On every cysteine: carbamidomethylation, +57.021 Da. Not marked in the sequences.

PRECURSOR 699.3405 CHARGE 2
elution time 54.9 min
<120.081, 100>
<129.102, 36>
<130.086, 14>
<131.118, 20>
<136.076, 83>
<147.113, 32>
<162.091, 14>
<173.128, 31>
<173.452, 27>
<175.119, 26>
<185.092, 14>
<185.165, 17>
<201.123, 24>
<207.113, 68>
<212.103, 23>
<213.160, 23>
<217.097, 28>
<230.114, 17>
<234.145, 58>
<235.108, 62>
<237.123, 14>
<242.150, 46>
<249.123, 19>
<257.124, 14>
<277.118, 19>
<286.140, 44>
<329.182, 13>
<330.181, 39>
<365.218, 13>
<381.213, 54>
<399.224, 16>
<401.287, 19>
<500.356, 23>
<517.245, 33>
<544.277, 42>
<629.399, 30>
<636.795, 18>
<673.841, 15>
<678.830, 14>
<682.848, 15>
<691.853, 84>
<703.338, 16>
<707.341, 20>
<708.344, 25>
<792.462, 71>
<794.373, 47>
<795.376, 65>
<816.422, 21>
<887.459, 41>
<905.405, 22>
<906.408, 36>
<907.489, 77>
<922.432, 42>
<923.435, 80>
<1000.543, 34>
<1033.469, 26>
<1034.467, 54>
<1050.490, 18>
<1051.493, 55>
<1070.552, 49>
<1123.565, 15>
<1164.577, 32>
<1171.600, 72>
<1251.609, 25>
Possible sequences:
1. FSLQQSYYFSK	99%
Modifications: none
Elemental formula: C67H92N14O19
Calculated monoisotopic mass: 1396.6663 Da
Error: +0.1 ppm
Backbone bonds with an ion: 9 of 10
Protein: Formate dehydrogenase, catalytic subunit alpha FdhA (fdhA3, A0AA86AQU3)
Position in protein: 160-170
Taxon: Sulfurospirillum multivorans
Precursor neutral mass: 1396.666 Da
Residues the ladder does not order: F1-S2
Peak identities: 147.113 (y1), 234.145 (y2), 381.213 (y3), 544.277 (y4), 707.341 (y5), 794.373 (y6), 922.432 (y7), 1050.490 (y8), 235.108 (b2), 129.102 (y1-H2O), 130.086 (y1-NH3), 905.405 (y7-NH3), 1033.469 (y8-NH3), 217.097 (b2-H2O), 330.181 (b3-H2O), 207.113 (a2), 329.182 (internal-SLQ), 120.081 (Imm-F), 136.076 (Imm-Y)

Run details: The study covers Sulfurospirillum multivorans and Sulfurospirillum cavolei NBRC 109482. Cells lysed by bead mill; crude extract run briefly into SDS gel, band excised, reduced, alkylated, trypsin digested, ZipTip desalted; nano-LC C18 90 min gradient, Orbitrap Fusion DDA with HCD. Sample conditions: material: cells; extract: crude extract, short SDS gel cleanup. Cleaved with trypsin. Mass spectrometer Orbitrap Fusion, fragmentation HCD.